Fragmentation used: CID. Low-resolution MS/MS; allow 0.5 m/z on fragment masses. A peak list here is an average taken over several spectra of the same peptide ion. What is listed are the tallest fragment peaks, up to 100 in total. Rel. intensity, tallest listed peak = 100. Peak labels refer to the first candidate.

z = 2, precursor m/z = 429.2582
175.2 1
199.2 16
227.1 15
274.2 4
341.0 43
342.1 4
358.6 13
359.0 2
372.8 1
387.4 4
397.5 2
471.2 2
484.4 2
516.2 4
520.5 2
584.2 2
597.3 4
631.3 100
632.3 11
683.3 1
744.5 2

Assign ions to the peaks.
y2 +VR 274.2; y3 +L 387.4; y4 +E 516.2; y5 +D 631.3; y6 +I 744.5; b2 +LI 227.1; b4 +DE 471.2; b5 +L 584.2; b6 +V 683.3; a2 199.2; y5 13C 632.3

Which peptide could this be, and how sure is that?
LIDELVR (very high)

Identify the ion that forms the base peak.
That's y5 at m/z 631.3, in other words the last 5 residues (DELVR), charge 1+.